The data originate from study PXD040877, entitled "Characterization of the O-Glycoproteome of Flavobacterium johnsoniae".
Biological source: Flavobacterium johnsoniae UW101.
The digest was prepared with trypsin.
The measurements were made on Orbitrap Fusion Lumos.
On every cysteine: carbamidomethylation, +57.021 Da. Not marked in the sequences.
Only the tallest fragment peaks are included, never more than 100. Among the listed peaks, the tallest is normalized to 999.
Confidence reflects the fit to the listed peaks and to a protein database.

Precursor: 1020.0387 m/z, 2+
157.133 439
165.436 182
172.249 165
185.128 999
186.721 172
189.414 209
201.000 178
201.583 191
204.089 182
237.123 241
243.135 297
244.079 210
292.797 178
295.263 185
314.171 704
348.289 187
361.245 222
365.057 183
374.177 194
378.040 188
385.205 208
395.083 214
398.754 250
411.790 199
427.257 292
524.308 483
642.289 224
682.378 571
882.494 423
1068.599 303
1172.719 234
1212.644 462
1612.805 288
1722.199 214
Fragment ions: 185.13 (b2); 314.17 (b3); 682.38 (y6); 524.31 (y4); 1212.64 (y12); 157.13 (a2); 882.49 (y8); 1068.60 (y10); 243.14 (int LE); 427.26 (b4); 1612.81 (y16); 361.25 (y3)
Interpretation: ALEIANNTGSSVSLSAYTIK
Probability correct: 90%
Error: +2.3 ppm; Explained intensity: 56%; Backbone bonds with an ion: 9 of 19; From protein: Endonuclease I (Fjoh_4723, A5FAQ0); Taxon: Flavobacterium johnsoniae